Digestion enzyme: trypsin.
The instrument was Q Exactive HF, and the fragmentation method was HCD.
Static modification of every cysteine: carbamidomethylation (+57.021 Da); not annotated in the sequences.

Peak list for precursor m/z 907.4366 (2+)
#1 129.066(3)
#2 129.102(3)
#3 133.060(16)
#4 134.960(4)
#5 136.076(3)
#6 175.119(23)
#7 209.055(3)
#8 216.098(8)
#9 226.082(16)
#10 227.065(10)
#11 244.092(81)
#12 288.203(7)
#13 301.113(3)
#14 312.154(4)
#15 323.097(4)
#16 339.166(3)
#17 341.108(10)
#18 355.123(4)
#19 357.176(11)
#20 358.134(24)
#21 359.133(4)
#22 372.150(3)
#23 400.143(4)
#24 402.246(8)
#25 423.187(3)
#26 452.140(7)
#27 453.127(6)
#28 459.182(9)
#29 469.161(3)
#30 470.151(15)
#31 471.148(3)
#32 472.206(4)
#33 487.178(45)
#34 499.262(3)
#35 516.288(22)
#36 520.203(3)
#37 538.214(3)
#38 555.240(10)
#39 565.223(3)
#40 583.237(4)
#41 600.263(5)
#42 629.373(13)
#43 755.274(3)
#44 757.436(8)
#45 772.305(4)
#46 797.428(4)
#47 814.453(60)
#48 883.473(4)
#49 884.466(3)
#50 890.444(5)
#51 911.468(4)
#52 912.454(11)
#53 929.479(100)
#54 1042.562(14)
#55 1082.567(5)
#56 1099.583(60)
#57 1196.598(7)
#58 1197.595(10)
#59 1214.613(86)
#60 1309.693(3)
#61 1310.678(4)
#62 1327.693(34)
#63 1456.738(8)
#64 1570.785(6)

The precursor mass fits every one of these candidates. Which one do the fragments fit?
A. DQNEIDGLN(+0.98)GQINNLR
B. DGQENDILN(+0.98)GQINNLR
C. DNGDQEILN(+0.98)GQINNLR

A - DQNEIDGLN(+0.98)GQINNLR.

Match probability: 99%
Peaks accounted for:
175.12	y1
216.10	a2
226.08	b2-H2O
227.07	b2-NH3
244.09	b2
288.20	y2
301.11	int(N(+0.98)GQ)
339.17	int(NEI-H2O)
341.11	b3-NH3
357.18	int(NEI)
358.13	b3
372.15	int(QNE)
402.25	y3
459.18	a4
470.15	b4-NH3
472.21	int(NEID)
487.18	b4
499.26	y4-NH3
516.29	y4
583.24	b5-NH3
600.26	b5
629.37	y5
757.44	y6
772.31	b7
797.43	y7-NH3
814.45	y7
912.45	y8-NH3
929.48	y8
1042.56	y9
1082.57	y10-NH3
1099.58	y10
1196.60	y11-H2O
1197.60	y11-NH3
1214.61	y11
1309.69	y12-H2O
1310.68	y12-NH3
1327.69	y12
1456.74	y13
1570.79	y14